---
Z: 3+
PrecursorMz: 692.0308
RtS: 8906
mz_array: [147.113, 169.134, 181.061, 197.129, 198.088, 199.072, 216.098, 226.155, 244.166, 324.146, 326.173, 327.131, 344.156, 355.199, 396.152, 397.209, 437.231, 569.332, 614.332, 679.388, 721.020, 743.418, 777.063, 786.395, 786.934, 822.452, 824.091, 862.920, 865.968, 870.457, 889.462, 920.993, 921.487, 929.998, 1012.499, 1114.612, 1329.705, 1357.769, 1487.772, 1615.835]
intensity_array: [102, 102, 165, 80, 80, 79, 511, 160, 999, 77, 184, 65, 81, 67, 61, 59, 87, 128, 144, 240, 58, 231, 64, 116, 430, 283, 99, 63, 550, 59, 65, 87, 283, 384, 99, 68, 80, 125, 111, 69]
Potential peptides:
1) SQQSASGAPVLLRQMFEPK (confidence 0.90)
Theoretical neutral mass: 2073.0677 Da
Mass error: +1.4 ppm
Matched intensity: 73%
Cleavages seen: 8 of 18
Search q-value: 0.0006
Source protein: Persulfide dioxygenase ETHE1, mitochondrial (Ethe1, Q9DCM0)
Taxon: Mus musculus
Cleavage: one end was not made by the enzyme
Order taken from the database: S1-Q2, G7-A8, P9-E17
Peak identities: [(147.113, "y1"), (244.166, "y2"), (1357.769, "y11"), (679.388, "y11++"), (743.418, "y13++"), (786.934, "y14++"), (822.452, "y15++"), (865.968, "y16++"), (929.998, "y17++"), (216.098, "b2"), (344.156, "b3"), (226.155, "y2-H2O"), (355.199, "y3-H2O"), (920.993, "y17-H2O++"), (921.487, "y17-NH3++"), (198.088, "b2-H2O"), (199.072, "b2-NH3"), (327.131, "b3-NH3"), (169.134, "internal PV-CO"), (197.129, "internal PV")]

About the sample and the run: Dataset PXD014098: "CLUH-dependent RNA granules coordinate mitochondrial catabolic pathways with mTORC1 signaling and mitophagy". Sample origin: Mus musculus. Digestion was done with trypsin. Instrument: Q Exactive; fragmentation: HCD.